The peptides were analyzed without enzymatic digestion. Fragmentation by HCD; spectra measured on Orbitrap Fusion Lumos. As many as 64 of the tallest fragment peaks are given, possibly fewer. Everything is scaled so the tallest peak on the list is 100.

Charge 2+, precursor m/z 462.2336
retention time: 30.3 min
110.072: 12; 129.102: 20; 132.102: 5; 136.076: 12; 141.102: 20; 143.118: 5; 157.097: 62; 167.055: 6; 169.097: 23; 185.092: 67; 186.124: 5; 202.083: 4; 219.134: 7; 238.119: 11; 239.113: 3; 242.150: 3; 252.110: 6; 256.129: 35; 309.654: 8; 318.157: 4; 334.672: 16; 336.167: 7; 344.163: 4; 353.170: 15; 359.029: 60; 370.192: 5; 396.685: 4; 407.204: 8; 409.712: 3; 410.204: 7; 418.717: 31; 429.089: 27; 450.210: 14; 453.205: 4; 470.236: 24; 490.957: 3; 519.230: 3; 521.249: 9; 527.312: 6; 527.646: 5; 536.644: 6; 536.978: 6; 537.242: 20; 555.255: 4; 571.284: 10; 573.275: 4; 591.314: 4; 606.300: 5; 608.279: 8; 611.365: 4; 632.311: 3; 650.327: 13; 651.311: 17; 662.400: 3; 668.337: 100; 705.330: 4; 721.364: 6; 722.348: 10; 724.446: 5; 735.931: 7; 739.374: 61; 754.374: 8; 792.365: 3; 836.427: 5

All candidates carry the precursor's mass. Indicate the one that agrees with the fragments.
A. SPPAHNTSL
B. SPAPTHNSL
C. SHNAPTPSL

B, peptide SPAPTHNSL. The number of matched b and y ions is 12 for A, 16 for B and 9 for C.

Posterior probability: 0.99
What each peak is: 110.07 is imm. H, 132.10 is y1, 141.10 is int PA-CO, 157.10 is a2, 169.10 is int PA, 185.09 is b2, 202.08 is int NS, 219.13 is y2, 238.12 is b3-H2O, 239.11 is int TH, 252.11 is int HN, 256.13 is b3, 318.16 is int PTH-H2O, 334.67 is y6^2, 336.17 is int PTH, 344.16 is b7-H2O^2, 353.17 is b7^2, 370.19 is y7^2, 396.69 is b8^2, 407.20 is int APTH, 409.71 is y8-H2O^2, 410.20 is y8-NH3^2, 418.72 is y8^2, 450.21 is int PTHN, 470.24 is y4, 537.24 is int PTHNS, 571.28 is y5, 573.28 is b6-H2O, 650.33 is y6-H2O, 651.31 is y6-NH3, 668.34 is y6, 705.33 is b7, 721.36 is y7-H2O, 722.35 is y7-NH3, 739.37 is y7, 792.37 is b8, 836.43 is y8